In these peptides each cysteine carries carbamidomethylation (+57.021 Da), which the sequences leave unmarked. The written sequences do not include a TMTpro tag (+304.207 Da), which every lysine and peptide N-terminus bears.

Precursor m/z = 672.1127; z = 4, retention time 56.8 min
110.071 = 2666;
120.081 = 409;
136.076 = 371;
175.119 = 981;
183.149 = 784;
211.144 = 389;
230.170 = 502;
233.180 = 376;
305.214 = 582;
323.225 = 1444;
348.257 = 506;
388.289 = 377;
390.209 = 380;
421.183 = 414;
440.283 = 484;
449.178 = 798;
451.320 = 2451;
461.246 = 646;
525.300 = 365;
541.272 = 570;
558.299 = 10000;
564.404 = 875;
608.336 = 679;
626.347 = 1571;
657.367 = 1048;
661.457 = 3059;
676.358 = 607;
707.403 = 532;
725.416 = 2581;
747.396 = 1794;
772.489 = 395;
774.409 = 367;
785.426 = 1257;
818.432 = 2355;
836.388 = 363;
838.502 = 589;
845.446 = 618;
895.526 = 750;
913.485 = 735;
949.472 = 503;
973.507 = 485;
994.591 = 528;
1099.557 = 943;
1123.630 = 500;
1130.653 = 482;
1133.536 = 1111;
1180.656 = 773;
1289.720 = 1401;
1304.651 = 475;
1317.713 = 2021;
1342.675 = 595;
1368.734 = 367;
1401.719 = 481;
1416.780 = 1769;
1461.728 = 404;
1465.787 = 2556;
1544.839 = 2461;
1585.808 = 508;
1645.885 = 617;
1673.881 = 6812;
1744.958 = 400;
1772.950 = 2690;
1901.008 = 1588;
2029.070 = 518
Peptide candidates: {"GYTVLGVEGHVQEVQQVPASQR": 0.99}
Chemical formula: C111[13C]7H190N32[15N]2O37
Calculated monoisotopic mass: 2684.4207 Da
Precursor mass error: +0.4 ppm
Bonds covered: 19 of 21
Species: Rattus norvegicus
Observed mass: 2684.422 Da
Assigned peaks:
ion	m/z
imm(H)	110.071
imm(Y)	136.076
y1	175.119
intact tag	305.214
y3	390.209
y4	461.246
b2	525.300
y5-NH3	541.272
y5	558.299
b3-H2O	608.336
b3	626.347
y6	657.367
y12-NH3++	676.358
b4-H2O	707.403
b4	725.416
y7	785.426
b5	838.502
b6	895.526
y8	913.485
b7	994.591
b8	1123.630
b9	1180.656
a10	1289.720
b10	1317.713
y12	1368.734
b11	1416.780
b12	1544.839
a13	1645.885
b13	1673.881
a14	1744.958
b14	1772.950
b15	1901.008
b16	2029.070

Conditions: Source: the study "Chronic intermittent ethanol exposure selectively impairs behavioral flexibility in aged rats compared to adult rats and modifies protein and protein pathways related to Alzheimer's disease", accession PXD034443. Organism: Rattus norvegicus. Recorded for this sample: material: hippocampus; time: aged (70 weeks old at start); tmt mix: ethanol gavage and water gavage rats; fraction: 23. Digested with trypsin. The instrument in this experiment was Q Exactive HF.